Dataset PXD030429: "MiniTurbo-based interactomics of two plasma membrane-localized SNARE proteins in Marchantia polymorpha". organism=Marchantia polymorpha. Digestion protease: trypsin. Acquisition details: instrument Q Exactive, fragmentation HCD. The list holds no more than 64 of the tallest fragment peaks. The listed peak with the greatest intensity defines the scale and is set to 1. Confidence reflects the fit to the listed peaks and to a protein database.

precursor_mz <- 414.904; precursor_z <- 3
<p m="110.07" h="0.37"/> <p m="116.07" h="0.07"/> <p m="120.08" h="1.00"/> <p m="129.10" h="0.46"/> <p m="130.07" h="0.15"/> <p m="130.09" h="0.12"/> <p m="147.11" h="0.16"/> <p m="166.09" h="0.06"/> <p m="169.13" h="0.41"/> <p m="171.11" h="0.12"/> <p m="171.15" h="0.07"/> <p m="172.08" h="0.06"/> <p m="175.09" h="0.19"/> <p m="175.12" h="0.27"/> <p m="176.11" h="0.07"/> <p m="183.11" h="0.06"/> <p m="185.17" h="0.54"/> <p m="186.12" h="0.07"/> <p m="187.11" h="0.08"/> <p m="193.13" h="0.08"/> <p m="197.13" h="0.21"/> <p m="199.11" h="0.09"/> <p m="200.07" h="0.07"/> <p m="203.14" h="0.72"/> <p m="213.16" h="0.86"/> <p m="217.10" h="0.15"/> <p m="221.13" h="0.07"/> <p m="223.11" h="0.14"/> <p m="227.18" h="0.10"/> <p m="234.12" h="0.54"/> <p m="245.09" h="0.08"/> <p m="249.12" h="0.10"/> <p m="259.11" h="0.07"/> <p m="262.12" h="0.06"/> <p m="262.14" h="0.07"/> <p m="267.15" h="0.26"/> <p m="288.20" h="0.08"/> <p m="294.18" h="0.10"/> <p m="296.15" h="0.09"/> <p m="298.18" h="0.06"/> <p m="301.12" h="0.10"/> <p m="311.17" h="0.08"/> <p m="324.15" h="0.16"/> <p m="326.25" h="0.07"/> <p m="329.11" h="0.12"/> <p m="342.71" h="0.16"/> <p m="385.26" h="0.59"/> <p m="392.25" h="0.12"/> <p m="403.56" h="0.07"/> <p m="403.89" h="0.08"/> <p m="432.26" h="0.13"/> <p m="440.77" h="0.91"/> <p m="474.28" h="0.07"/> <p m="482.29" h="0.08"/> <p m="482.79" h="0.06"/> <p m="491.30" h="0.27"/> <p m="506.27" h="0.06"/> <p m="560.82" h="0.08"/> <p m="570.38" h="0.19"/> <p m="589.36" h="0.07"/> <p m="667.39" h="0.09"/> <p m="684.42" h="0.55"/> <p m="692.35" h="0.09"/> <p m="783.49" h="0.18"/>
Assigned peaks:
  175.12 y1
  288.20 y2
  385.26 y3
  193.13 y3++
  570.38 y5
  684.42 y6
  342.71 y6++
  783.49 y7
  392.25 y7++
  440.77 y8++
  294.18 y8+++
  491.30 y9++
  262.12 b2
  667.39 y6-NH3
  432.26 y8-NH3++
  482.29 y9-H2O++
  482.79 y9-NH3++
  245.09 b2-NH3
  234.12 a2
  169.13 PV-CO internal
  171.11 TP-CO internal
  186.12 GK internal
  197.13 PV internal
  199.11 TP internal
  221.13 FT-CO internal
  249.12 FT internal
  298.18 TPV internal
  311.17 PVN internal
  120.08 imm(F)
Top candidate: NFTPVNGKPIR
How sure: 0.99
PTMs: none
Formula: C56H91N17O15
Explained intensity: 53%
Bond coverage: 8 of 10
Observed mass: 1241.690 Da
Specificity: one end was not made by the enzyme
Stretches of unproven order: N1-F2, G7-K8